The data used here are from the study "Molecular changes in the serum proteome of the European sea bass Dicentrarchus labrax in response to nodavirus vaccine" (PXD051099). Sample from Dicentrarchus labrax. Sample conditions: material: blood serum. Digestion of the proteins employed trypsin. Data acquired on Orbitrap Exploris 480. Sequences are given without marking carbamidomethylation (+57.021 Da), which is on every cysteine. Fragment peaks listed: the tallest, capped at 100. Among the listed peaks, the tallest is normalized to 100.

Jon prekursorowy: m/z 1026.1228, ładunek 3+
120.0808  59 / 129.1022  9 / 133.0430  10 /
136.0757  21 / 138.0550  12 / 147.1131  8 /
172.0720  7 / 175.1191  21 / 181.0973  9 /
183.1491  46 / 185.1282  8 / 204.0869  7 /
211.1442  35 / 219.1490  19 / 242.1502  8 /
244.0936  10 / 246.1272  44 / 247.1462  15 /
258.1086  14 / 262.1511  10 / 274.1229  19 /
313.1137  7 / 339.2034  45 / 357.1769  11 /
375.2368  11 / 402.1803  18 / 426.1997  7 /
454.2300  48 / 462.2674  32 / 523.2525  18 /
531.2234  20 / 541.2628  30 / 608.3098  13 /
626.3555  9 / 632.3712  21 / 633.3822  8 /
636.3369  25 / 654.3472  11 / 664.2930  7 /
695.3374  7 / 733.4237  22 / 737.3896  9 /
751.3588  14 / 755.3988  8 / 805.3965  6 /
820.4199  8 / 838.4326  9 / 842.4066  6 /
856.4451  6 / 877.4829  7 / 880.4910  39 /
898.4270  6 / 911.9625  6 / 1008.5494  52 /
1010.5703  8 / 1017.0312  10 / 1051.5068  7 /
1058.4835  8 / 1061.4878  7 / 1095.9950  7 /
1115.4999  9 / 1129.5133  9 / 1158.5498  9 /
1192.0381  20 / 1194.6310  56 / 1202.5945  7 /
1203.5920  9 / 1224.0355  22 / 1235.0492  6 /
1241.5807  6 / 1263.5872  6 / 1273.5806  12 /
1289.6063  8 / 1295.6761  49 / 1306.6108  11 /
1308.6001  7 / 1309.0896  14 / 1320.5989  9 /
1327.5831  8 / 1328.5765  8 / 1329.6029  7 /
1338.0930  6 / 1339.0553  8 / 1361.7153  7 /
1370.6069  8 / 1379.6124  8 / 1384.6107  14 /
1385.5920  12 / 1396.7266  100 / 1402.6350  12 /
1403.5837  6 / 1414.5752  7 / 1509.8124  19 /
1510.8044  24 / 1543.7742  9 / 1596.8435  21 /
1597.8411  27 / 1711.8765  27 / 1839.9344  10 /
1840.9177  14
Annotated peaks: 120.08 = F immonium | 133.04 = a1 | 136.08 = Y immonium | 175.12 = y1 | 246.13 = a2 | 274.12 = b2 | 375.24 = y3 | 402.18 = b3 | 531.22 = b4 | 664.29 = y11^2 | 805.40 = y7 | 1051.51 = y9-CH4SO | 1115.50 = y9 | 1192.04 = y22-CH4SO^2 | 1224.04 = y22^2 | 1241.58 = y23-CH4SO^2 | 1263.59 = y11-CH4SO | 1273.58 = y23^2 | 1320.60 = y12-CH4SO | 1327.58 = y11 | 1328.58 = y11 isotope | 1338.09 = y24^2 | 1384.61 = y12
Rank 1: CLQEVGAETSFSTFLGPDYM[Oxidation]NAMNSLR with a sodium ion in place of a proton (+21.982 Da); the site is not settled
Probability correct: 40%
Precursor neutral mass: 3075.347 Da